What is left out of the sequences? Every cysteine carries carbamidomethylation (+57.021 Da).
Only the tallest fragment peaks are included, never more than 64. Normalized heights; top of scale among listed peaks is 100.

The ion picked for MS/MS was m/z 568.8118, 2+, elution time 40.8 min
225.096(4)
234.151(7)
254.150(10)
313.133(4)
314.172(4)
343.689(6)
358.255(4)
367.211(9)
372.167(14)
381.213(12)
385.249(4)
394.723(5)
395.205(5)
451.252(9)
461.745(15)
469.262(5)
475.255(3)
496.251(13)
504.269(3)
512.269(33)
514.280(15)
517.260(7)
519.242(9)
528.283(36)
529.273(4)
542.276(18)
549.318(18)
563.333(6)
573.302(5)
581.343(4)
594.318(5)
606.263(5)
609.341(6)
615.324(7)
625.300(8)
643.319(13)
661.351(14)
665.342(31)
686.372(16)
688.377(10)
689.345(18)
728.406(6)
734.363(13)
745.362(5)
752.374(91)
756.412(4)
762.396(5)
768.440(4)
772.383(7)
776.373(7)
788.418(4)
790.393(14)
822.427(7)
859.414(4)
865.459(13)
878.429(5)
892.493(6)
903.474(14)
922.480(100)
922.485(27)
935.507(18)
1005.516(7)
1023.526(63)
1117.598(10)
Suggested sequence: LTGISHFFSK
Conf.: 99%
Modified residues: none
Molecular formula: C54H81N13O14
Theoretical neutral mass: 1135.6026 Da
Mass error: +5.7 ppm
Share of listed intensity explained: 56%
Cleavages seen: 8 of 9
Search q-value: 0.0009
Annotation:
ion	m/z
y3	381.213
y4	528.283
y5	665.342
y6	752.374
y7	865.459
y8	922.480
y8^2	461.745
y9	1023.526
y9^2	512.269
b4	385.249
b6	609.341
b7	756.412
b8	903.474
y6-H2O	734.363
y9-H2O	1005.516
b3-H2O	254.150
a6	581.343
a7	728.406
SHF internal	372.167
GISH internal	395.205

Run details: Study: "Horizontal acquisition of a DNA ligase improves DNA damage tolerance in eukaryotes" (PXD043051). The sample comes from Adineta vaga. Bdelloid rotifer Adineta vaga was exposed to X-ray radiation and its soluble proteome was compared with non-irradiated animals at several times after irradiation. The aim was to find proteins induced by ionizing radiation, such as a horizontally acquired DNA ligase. Cleavage enzyme: trypsin. The experiment used timsTOF Pro as its mass spectrometer.